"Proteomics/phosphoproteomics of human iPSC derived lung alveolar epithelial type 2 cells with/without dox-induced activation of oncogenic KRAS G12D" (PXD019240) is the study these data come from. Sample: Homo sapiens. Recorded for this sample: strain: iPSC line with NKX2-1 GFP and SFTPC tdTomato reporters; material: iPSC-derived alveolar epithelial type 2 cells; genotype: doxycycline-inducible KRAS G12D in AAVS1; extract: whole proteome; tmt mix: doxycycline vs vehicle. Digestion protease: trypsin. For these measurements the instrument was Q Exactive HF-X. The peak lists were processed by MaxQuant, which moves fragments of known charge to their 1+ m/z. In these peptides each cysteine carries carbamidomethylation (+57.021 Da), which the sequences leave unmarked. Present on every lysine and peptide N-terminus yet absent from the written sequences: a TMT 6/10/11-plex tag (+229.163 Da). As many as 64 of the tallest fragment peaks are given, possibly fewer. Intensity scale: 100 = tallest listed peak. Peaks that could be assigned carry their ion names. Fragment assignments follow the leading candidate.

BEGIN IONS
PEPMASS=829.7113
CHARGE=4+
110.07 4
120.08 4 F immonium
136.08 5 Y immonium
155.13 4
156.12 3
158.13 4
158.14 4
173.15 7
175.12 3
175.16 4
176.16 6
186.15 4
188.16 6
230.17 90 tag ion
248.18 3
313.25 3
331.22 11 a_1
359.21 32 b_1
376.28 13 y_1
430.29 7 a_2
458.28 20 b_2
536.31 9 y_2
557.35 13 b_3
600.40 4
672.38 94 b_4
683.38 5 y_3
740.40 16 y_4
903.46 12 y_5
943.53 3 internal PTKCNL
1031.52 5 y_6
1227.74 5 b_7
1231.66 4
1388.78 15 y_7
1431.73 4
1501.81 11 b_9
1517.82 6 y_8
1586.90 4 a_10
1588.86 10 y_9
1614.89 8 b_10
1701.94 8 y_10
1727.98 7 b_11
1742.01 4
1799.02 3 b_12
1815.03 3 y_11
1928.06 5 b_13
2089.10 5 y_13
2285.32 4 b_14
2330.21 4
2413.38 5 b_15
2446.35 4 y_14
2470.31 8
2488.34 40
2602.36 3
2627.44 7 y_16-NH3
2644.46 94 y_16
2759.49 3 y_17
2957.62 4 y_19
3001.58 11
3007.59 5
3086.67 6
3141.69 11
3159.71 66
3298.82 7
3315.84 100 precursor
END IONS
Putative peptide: EVVDPTKCNLLAEKQYGFCK
ID confidence: very high, 99%
PTMs: only the fixed ones
Intensity explained: 74%
Bond coverage: 17 of 19
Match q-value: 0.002
Measured neutral mass: 3314.816 Da
Order not shown by the fragments: P5-T6, C8-N9